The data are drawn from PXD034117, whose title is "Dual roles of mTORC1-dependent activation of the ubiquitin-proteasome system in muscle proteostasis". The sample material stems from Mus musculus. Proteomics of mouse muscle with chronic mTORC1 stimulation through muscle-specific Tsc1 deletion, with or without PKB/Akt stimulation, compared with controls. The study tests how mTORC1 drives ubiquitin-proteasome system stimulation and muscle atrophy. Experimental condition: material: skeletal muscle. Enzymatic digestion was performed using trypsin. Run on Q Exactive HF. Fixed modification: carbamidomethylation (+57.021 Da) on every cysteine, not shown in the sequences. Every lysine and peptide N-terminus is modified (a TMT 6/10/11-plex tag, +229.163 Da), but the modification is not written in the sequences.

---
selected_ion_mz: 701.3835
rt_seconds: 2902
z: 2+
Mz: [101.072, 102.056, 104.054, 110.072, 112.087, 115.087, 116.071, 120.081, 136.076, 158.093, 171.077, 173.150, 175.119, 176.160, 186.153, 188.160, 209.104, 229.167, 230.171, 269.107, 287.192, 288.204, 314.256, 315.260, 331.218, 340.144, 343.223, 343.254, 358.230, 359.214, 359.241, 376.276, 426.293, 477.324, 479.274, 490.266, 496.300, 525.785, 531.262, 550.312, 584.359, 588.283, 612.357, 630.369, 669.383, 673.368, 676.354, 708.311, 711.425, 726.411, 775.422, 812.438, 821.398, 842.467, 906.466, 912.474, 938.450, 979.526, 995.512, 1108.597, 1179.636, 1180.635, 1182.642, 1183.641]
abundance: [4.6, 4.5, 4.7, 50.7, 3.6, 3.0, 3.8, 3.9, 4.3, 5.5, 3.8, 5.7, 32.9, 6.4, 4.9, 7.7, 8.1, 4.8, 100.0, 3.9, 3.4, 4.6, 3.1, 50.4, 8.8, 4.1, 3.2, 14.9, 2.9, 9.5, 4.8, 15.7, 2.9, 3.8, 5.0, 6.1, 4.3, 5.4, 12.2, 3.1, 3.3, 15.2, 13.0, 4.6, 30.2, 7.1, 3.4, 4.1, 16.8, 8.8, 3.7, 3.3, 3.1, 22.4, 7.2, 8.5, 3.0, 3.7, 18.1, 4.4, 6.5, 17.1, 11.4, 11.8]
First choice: IM[+15.9949]GEVMHALR [99%]
Formula: C57[13C]4H105N16[15N]O16S2
Theoretical neutral mass: 1400.7471 Da
Mass error: +3.8 ppm
Matched intensity: 64%
Cleavages seen: 8 of 9
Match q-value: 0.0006
Neutral mass: 1400.752 Da
Order not shown by the fragments: G3-E4
Fragment assignments: 175.119 y1 | 288.204 y2 | 359.241 y3 | 496.300 y4 | 726.411 y6 | 912.474 y8 | 343.254 b1 | 676.354 b4 | 775.422 b5 | 906.466 b6 | 158.093 y1-NH3 | 479.274 y4-NH3 | 995.512 y9-CH4SO | 426.293 b2-CH4SO | 612.357 b4-CH4SO | 711.425 b5-CH4SO | 842.467 b6-CH4SO | 979.526 b7-CH4SO | 315.260 a1 | 669.383 prec-CH4SO²⁺ | 340.144 internal MHA | 102.056 E immonium | 104.054 M immonium | 110.072 H immonium | 112.087 R-NH3 immonium | 230.171 cleaved tag